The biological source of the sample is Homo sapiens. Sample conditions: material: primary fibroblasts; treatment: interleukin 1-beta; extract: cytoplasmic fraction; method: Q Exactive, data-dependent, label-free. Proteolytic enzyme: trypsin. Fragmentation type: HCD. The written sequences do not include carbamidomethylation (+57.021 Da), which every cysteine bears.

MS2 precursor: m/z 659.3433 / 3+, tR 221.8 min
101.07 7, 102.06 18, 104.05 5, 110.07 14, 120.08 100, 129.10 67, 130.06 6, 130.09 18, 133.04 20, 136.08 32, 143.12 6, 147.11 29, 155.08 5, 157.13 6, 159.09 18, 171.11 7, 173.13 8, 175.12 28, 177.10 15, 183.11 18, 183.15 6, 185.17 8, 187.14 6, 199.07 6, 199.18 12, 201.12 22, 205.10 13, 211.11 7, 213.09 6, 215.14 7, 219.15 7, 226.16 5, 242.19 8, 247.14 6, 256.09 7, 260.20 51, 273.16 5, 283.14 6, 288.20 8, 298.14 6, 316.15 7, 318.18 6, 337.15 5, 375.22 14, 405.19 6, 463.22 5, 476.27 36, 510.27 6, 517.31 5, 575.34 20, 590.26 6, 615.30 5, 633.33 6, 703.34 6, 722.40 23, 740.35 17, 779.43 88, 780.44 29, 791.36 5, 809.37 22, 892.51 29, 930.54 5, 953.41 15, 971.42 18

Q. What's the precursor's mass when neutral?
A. From (m/z − 1.00728) × 3 we get 1975.008 Da.

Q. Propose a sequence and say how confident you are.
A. [-17.0265]-QVGNKTECALLGFVTDLK
P(correct): 0.99

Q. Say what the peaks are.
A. 147.11 (y1), 260.20 (y2), 375.22 (y3), 476.27 (y4), 575.34 (y5), 722.40 (y6), 779.43 (y7), 892.51 (y8), 211.11 (b2), 510.27 (b5), 740.35 (b7), 971.42 (b9), 129.10 (y1-H2O), 130.09 (y1-NH3), 242.19 (y2-H2O), 953.41 (b9-H2O), 183.11 (a2), 143.12 (internal LG-CO), 171.11 (internal LG), 173.13 (internal VT-CO), 177.10 (internal GF-CO), 201.12 (internal VT), 205.10 (internal GF), 219.15 (internal FV-CO), 247.14 (internal FV), 298.14 (internal VTD-H2O), 316.15 (internal VTD), 318.18 (internal LGF), 463.22 (internal FVTD), 101.07 (Q immonium), 102.06 (E immonium), 120.08 (F immonium), 133.04 (C(cam) immonium)

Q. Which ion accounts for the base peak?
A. The annotation at m/z 120.08 is F immonium, which stands for the immonium ion of phenylalanine.